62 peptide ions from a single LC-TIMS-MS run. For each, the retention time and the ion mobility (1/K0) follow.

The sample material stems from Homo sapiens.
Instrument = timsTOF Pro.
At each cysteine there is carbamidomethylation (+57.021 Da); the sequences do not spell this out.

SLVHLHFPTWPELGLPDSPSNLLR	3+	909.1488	95.8	1.036
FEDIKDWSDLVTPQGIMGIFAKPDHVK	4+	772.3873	98.3	0.961
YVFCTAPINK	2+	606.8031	46.3	0.933
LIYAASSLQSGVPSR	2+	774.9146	51.9	1.087
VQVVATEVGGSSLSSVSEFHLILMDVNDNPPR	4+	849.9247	94.2	1.084
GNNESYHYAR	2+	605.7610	10.4	0.909
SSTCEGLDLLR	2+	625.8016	53.2	0.940
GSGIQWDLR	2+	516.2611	50.6	0.857
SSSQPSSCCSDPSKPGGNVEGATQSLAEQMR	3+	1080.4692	49.1	1.063
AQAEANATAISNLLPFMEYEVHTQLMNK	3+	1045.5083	101.9	1.154
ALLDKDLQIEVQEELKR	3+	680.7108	65.4	0.954
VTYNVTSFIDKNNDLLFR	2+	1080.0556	80.3	1.264
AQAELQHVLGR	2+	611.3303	35.4	0.951
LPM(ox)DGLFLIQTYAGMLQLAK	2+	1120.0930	108.4	1.280
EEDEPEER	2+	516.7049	9.8	0.848
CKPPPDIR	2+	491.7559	15.5	0.885
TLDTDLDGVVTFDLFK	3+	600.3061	100.7	0.893
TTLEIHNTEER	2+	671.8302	24.0	0.992
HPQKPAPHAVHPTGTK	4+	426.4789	3.3	0.802
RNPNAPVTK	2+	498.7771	0.8	0.824
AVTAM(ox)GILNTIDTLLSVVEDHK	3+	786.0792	113.0	1.019
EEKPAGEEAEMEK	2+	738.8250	19.2	0.977
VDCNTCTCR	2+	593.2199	10.9	0.886
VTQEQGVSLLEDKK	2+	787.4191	36.8	1.096
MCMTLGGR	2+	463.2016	34.2	0.812
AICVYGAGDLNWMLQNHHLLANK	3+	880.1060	76.4	1.108
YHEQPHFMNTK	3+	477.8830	20.6	0.812
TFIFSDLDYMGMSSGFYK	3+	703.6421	99.8	0.955
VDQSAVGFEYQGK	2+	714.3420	41.3	0.987
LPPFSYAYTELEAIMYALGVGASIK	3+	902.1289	114.7	1.127
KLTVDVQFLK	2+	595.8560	55.7	0.954
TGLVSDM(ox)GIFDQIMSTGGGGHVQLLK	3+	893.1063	88.5	1.104
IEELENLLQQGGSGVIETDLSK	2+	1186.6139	87.2	1.291
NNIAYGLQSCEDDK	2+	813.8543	38.8	1.051
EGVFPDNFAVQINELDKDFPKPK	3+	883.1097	87.0	1.023
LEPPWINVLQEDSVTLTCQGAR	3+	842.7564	97.7	1.055
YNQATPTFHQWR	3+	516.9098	37.4	0.810
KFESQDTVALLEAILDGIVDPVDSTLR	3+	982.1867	114.3	1.037
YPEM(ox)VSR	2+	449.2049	19.8	0.795
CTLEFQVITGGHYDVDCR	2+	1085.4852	64.2	1.263
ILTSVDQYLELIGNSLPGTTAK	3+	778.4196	103.2	1.039
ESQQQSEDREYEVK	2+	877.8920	19.2	1.106
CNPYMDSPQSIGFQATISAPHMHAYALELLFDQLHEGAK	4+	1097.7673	96.8	1.208
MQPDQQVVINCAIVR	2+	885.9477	56.6	1.104
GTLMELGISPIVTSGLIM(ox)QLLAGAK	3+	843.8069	112.9	1.073
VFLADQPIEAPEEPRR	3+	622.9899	51.9	0.915
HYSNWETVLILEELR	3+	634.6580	85.5	0.937
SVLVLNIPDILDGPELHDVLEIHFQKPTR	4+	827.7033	102.5	1.028
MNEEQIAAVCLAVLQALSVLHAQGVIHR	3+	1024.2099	106.9	1.192
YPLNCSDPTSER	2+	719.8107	33.6	0.980
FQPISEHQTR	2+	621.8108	22.3	0.940
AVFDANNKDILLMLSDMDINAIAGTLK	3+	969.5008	108.2	1.021
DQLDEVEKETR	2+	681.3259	34.0	0.990
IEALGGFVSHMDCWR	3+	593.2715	71.3	0.911
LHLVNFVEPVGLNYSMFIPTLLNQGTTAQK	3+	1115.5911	105.3	1.122
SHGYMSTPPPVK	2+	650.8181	27.1	0.934
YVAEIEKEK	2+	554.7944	21.3	0.905
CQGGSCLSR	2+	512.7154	7.7	0.837
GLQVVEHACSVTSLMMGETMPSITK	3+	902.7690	82.1	1.151
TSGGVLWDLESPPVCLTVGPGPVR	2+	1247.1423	95.5	1.306
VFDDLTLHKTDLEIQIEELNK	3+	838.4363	76.3	1.008
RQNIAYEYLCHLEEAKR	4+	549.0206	51.7	0.807